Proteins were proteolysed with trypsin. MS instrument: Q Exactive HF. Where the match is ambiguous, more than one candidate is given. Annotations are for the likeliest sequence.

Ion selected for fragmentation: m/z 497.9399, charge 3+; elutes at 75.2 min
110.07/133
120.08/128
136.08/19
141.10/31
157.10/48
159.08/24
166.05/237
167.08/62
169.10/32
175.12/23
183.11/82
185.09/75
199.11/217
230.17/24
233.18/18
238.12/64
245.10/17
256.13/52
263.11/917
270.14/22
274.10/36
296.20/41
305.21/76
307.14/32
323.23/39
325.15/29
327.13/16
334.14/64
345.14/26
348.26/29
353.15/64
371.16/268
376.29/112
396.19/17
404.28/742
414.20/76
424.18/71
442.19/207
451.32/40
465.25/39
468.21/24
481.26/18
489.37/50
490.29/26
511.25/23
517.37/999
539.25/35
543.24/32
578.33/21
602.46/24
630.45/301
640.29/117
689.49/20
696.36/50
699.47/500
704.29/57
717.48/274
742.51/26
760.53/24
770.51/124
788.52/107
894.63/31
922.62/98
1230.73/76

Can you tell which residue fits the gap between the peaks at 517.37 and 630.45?
The spacing comes out at 113.08. That corresponds to leucine or isoleucine (L/I), residue mass 113.08.

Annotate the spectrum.
166.05	y1 +M(+15.99)
263.11	y2 +P
334.14	y3 +A
704.29	y7
404.28	b1 +(+304.21)-V
517.37	b2 +I
630.45	b3 +I
717.48	b4 +S
788.52	b5 +A
199.11	y2-CH4SO
245.10	y2-H2O
270.14	y3-CH4SO
543.24	y6-CH4SO
640.29	y7-CH4SO
699.47	b4-H2O
770.51	b5-H2O
376.29	a1
489.37	a2
602.46	a3
689.49	a4
760.53	a5
141.10	int. AP-CO
157.10	int. PS-CO
159.08	int. SA
167.08	int. PS-H2O
169.10	int. AP
185.09	int. PS
238.12	int. SAP-H2O
256.13	int. SAP
274.10	int. SAD
345.14	int. SADA
371.16	int. PSAD
442.19	int. PSADA
539.25	int. PSADAP
305.21	cleaved tag

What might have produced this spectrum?
(+304.21)-VIISAPSADAPM(+15.99)
Est. probability: 98%
Other candidates: none close